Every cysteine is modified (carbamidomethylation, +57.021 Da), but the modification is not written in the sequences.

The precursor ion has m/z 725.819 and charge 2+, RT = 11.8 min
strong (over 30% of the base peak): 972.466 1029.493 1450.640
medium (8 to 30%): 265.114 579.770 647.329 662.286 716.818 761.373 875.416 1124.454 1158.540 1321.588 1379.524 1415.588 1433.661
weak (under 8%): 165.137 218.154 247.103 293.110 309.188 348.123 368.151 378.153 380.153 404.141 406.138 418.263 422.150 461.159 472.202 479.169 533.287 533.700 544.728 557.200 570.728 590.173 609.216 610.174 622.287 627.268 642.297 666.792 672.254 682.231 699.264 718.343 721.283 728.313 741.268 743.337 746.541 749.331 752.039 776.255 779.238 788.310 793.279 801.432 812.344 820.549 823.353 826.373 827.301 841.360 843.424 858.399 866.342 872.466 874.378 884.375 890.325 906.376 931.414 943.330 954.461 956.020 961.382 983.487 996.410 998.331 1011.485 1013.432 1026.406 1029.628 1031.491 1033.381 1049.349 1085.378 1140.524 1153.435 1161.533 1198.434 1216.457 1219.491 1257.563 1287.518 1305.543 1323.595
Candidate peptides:
1) EYEGPNNNDSLAK | secure, 99%
Modified residues: none; Chemical formula: C60H91N17O25; Calculated monoisotopic mass: 1449.6372 Da; Share of listed intensity explained: 59%; Bond coverage: 9 of 12; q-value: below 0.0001; From protein: GPN-loop GTPase (PDIGIT_LOCUS1203, A0A9W4U372); Protein positions: 393-405; Organism: Periconia digitata; Measured neutral mass: 1449.623 Da; Residues the ladder does not order: S10-K13
Annotation:
- 1450.640: precursor
- 1029.493: y10
- 972.466: y9
- 761.373: y7
- 579.770: y11 2+
- 1321.588: y12
- 265.114: a2
- 716.818: precursor-H2O 2+
- 647.329: y6
- 1158.540: y11
- 875.416: y8
- 954.461: y9-H2O
- 533.287: y5
- 1011.485: y10-H2O
- 404.141: b3-H2O
- 418.263: y4
- 1140.524: y11-H2O
- 293.110: b2
- 672.254: b6-H2O
- 422.150: b3
- 1033.381: b9
- 858.399: y8-NH3
- 1287.518: b12-NH3
- 461.159: b4-H2O
- 1216.457: b11-NH3
- 479.169: b4

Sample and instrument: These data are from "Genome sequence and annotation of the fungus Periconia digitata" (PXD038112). Sample from Periconia digitata. Mycelium ground in liquid nitrogen, sequential Tris/NaCl/urea/guanidine extraction, reduction, alkylation, trypsin digestion, C18 cleanup; nanoUHPLC timsTOF Pro PASEF DDA, Aurora C18 column, 57 min gradient. Enzyme used for proteolysis: trypsin. The instrument in this experiment was timsTOF Pro.